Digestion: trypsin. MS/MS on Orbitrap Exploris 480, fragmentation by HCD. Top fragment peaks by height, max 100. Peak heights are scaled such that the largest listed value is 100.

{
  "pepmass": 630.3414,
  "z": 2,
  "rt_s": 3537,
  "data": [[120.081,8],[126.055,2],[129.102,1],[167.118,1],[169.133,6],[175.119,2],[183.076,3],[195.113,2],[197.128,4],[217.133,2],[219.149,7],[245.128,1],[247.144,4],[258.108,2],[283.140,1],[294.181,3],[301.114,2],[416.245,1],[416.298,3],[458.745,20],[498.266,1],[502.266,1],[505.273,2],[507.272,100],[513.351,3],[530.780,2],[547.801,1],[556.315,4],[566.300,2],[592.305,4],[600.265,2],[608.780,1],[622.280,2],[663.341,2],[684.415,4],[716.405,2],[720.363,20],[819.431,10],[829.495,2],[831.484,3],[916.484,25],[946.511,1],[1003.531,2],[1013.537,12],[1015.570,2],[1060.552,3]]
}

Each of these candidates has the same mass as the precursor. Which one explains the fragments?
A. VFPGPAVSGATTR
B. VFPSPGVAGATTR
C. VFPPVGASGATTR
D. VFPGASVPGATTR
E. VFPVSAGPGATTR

The peptide is VFPPVGASGATTR (C).

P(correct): 0.99
Interpreted peaks: 120.081 Imm-F, 167.118 internal PP-CO, 169.133 internal PV-CO, 175.119 y1, 195.113 internal PP, 197.128 internal PV, 217.133 internal FP-CO, 219.149 a2, 245.128 internal FP, 247.144 b2, 294.181 internal PPV, 458.745 y10++, 498.266 y11-H2O++, 505.273 y5, 507.272 y11++, 592.305 y6, 663.341 y7, 720.363 y8, 819.431 y9, 916.484 y10, 1013.537 y11